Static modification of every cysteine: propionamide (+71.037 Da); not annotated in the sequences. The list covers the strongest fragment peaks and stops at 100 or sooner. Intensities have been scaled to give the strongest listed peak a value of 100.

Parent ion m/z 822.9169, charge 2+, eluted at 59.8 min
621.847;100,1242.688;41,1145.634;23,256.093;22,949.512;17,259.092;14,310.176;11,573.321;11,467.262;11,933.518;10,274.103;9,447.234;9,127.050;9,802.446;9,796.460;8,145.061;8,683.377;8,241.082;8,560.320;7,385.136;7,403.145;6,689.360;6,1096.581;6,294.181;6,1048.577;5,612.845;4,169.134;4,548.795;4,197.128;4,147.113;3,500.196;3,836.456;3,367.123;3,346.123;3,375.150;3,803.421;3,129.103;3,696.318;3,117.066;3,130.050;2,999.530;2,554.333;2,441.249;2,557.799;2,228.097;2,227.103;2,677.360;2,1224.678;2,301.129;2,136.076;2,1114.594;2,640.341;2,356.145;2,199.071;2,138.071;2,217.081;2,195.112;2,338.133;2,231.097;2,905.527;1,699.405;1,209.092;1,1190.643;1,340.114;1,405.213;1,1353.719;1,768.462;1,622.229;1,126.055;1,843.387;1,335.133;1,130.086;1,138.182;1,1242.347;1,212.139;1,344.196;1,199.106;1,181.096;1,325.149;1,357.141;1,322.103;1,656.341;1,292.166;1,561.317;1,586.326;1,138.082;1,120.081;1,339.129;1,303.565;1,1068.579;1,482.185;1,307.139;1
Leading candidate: GSEEPPVFLEIHYK, high, 99%
Mods: none; Chemical formula: C77H113N17O23; Calculated mass: 1643.8195 Da; Mass error: -0.2 ppm; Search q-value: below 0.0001; From protein: Cytosol aminopeptidase (LAP3, P00727); Order taken from the database: G1-S2
Fragment annotation: 117.07 [a2+]; 120.08 [immonium F]; 127.05 [b2-H2O+]; 129.10 [y1-H2O+]; 130.09 [y1-NH3+]; 136.08 [immonium Y]; 145.06 [b2+]; 147.11 [y1+]; 169.13 [internal PV-CO]; 195.11 [internal PP]; 197.13 [internal PV]; 199.07 [internal SE-H2O]; 199.11 [internal EP-CO]; 209.09 [internal EP-H2O]; 217.08 [internal SE]; 227.10 [internal EP]; 231.10 [internal EE-CO]; 241.08 [internal EE-H2O]; 256.09 [b3-H2O+]; 259.09 [internal EE]; 274.10 [b3+]; 292.17 [y2-H2O+]; 294.18 [internal PPV]; 301.13 [internal HY]; 310.18 [y2+]; 338.13 [internal EEP-H2O]; 344.20 [internal PVF]; 346.12 [internal SEE]; 356.15 [internal EEP]; 375.15 [a4+]; 385.14 [b4-H2O+]; 403.15 [b4+]; 441.25 [internal PPVF]; 447.23 [y3+]; 482.19 [b5-H2O+]; 500.20 [b5+]; 554.33 [internal PPVFL]; 560.32 [y4+]; 573.32 [y9++]; 586.33 [internal PVFLE]; 612.85 [y10-H2O++]; 621.85 [y10++]; 677.36 [y11-H2O++]; 683.38 [internal PPVFLE]; 689.36 [y5+]; 696.32 [b7+]; 699.41 [internal PVFLEI]; 802.45 [y6+]; 843.39 [b8+]; 949.51 [y7+]; 1048.58 [y8+]; 1145.63 [y9+]; 1224.68 [y10-H2O+]; 1242.69 [y10+]; 1353.72 [y11-H2O+]

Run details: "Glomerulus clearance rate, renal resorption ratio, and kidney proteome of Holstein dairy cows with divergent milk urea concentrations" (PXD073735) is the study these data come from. The origin of the sample is Bos taurus. Recorded for this sample: strain: German Holstein; material: kidney cortex and medulla; medium: total mixed ration, 15% crude protein. Protease: trypsin. Measurements were performed with Q Exactive HF as the instrument.